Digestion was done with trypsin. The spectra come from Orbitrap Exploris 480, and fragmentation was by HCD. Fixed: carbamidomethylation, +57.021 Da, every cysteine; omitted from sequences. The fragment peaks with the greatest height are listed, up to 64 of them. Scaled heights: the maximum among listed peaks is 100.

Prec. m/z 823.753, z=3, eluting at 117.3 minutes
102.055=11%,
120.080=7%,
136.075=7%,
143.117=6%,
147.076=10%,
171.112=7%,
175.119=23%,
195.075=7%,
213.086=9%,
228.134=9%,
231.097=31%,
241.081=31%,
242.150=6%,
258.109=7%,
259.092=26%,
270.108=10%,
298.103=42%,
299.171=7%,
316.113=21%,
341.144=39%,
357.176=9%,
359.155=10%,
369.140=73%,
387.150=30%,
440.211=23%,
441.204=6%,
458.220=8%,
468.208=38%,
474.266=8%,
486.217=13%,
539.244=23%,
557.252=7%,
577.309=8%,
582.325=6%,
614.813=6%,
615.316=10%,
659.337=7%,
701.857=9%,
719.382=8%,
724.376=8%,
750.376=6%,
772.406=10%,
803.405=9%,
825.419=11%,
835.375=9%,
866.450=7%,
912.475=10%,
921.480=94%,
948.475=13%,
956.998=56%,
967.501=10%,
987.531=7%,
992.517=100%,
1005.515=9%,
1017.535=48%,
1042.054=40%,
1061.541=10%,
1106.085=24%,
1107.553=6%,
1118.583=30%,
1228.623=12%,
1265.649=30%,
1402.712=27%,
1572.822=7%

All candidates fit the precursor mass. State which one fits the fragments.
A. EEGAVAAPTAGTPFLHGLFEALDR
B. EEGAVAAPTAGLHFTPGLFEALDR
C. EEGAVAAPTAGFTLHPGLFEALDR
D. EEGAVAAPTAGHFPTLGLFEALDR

B fits best. b and y ion matches: 14 for A, 19 for B, 15 for C and 14 for D.

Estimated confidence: high
Explained peaks: a1 at 102.055, F immonium at 120.080, AV-CO internal at 143.117, AV internal at 171.112, y1 at 175.119, GAV internal at 228.134, a2 at 231.097, b2-H2O at 241.081, AVA internal at 242.150, EGA internal at 258.109, b2 at 259.092, b3-H2O at 298.103, GAVA internal at 299.171, b3 at 316.113, EGAV internal at 357.176, a4 at 359.155, b4-H2O at 369.140, b4 at 387.150, a5 at 458.220, b5-H2O at 468.208, y4 at 474.266, b5 at 486.217, b6-H2O at 539.244, b6 at 557.252, PTAGLH internal at 577.309, PGLFEA internal at 615.316, y12(2+) at 701.857, y6 at 750.376, y17-H2O(2+) at 912.475, y17(2+) at 921.480, y18(2+) at 956.998, y19(2+) at 992.517, y9 at 1017.535, y20(2+) at 1042.054, y22(2+) at 1106.085, y10 at 1118.583, y11 at 1265.649, y12 at 1402.712, y14 at 1572.822